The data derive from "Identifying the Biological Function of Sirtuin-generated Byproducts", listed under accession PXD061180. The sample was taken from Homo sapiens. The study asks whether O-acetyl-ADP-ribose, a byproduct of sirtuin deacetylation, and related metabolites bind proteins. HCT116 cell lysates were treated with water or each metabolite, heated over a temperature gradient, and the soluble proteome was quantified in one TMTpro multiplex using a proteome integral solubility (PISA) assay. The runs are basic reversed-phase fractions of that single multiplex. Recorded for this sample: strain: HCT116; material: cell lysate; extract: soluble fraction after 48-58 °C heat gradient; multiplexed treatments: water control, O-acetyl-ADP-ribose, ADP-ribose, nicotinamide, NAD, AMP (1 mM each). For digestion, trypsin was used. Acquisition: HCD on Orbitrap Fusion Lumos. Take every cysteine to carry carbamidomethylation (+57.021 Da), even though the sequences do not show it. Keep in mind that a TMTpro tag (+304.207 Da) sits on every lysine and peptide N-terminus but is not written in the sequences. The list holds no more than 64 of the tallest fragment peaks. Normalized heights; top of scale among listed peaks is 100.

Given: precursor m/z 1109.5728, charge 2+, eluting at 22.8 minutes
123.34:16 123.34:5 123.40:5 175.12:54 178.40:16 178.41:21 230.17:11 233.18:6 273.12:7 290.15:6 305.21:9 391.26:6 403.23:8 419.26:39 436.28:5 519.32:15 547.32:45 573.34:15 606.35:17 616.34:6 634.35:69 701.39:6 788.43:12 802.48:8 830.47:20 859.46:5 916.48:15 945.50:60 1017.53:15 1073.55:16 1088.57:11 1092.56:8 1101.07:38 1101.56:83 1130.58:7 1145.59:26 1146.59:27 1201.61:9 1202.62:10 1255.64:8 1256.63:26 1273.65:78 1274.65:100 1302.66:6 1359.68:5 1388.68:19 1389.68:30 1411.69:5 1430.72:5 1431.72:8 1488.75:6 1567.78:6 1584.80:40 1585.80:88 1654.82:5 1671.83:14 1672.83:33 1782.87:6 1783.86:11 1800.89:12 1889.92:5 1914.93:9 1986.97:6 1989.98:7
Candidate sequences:
* NQSPVDQGATGASQGLLDR	almost certain, 99%
PTMs: only the fixed ones
Calculated monoisotopic mass: 2217.1310 Da
Mass error: +0.0 ppm
Matched intensity: 79%
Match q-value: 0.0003
Protein's organism: Homo sapiens
Measured neutral mass: 2217.131 Da
Order taken from the database: P4-V5, G15-L16
Ions assigned:
  175.12 y1
  273.12 y2-17
  290.15 y2
  305.21 tag ion
  391.26 a1
  403.23 y3
  419.26 b1
  519.32 a2
  547.32 b2
  573.34 y5
  606.35 a3
  616.34 b3-18
  634.35 b3
  701.39 y6
  788.43 y7
  802.48 a5
  830.47 b5
  859.46 y8
  916.48 y9
  945.50 b6
  1017.53 y10
  1073.55 b7
  1088.57 y11
  1101.07 parent-17^2+
  1101.56 parent-17^2+ M+1
  1130.58 b8
  1145.59 y12
  1146.59 y12 M+1
  1201.61 b9
  1202.62 b9 M+1
  1255.64 y13-18
  1256.63 y13-17
  1273.65 y13
  1274.65 y13 M+1
  1302.66 b10
  1359.68 b11
  1388.68 y14
  1389.68 y14 M+1
  1430.72 b12
  1431.72 b12 M+1
  1567.78 y16-17
  1584.80 y16
  1654.82 y17-17
  1671.83 y17
  1782.87 y18-17
  1783.86 y18-17 M+1